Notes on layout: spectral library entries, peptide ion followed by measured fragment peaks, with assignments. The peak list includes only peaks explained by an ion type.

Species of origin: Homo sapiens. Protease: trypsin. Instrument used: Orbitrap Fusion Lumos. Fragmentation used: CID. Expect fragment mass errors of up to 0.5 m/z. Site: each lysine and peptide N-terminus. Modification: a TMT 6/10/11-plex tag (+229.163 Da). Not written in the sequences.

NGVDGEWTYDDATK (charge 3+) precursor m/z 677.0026
359.1	22	y1-17
376.2	999	y1
377.1	48	y1 iso1
477.2	133	y2
478.1	28	y2 iso1
494.1	28	b7(2+)
522.1	135	y7(2+)
530.2	25	y3-18
548.2	51	y3
617.3	119	b9-18(2+)
663.2	41	y4
776.9	145	b12(2+)
778.2	65	y5
801.2	52	b6
802.2	23	b6 iso1
827.4	210	b13(2+)
987.3	52	b7
988.2	14	b7 iso1
1088.3	37	b8
Reliability: 0.99

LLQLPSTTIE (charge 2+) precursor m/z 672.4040
584.4	298	b3
647.2	837	y6
648.3	152	y6 iso1
663.5	526	precursor-18(2+)
697.3	999	b4
698.4	196	b4 iso1
760.3	185	y7
761.3	96	y7 iso1
982.5	203	b7
1065.5	306	b8-18
1083.5	412	b8
1084.6	130	b8 iso1
Reliability: 0.99

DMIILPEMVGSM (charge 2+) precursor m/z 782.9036
294.1	11	y3
393.1	23	y4
524.1	24	y5
589.2	64	b3
590.3	14	b3 iso1
702.3	323	b4
703.4	43	b4 iso1
732.2	51	y7-18
733.2	18	y7-18 iso1
750.2	551	y7
751.3	137	y7 iso1
773.9	375	precursor-18(2+)
815.5	999	b5
845.2	14	y8-18
863.2	277	y8
864.4	80	y8 iso1
976.4	66	y9
1041.4	82	b7
1042.5	31	b7 iso1
1172.4	100	b8
1173.5	46	b8 iso1
1271.5	90	b9
1272.5	46	b9 iso1
1328.6	23	b10
Reliability: 0.99

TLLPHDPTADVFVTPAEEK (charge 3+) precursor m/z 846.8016
376.1	40	y1
401.8	65	y5(2+)
444.2	28	b2
452.2	27	y6(2+)
453.6	45	b6(2+)
505.2	47	y2
506.3	20	y2 iso1
552.8	27	b8(2+)
557.2	117	b3
558.2	32	b3 iso1
634.2	44	y3
646.3	345	b10(2+)
695.7	842	b11(2+)
705.3	40	y4
706.3	16	y4 iso1
769.2	973	b12(2+)
791.4	62	b5
792.3	24	b5 iso1
802.3	784	y5
803.3	370	y5 iso1
817.2	59	y13(2+)
818.8	999	b13(2+)
860.3	598	b14-18(2+) or b14-17(2+)
869.0	220	b14(2+)
903.4	399	y6
904.4	211	y6 iso1
906.3	140	b6
907.4	83	b6 iso1
1002.4	156	y7
1082.4	43	b18(2+)
1149.4	154	y8
1248.5	29	y9
1363.6	19	y10
1364.5	20	y10 iso1
1736.8	13	b14
1737.8	15	b14 iso1
Reliability: 0.99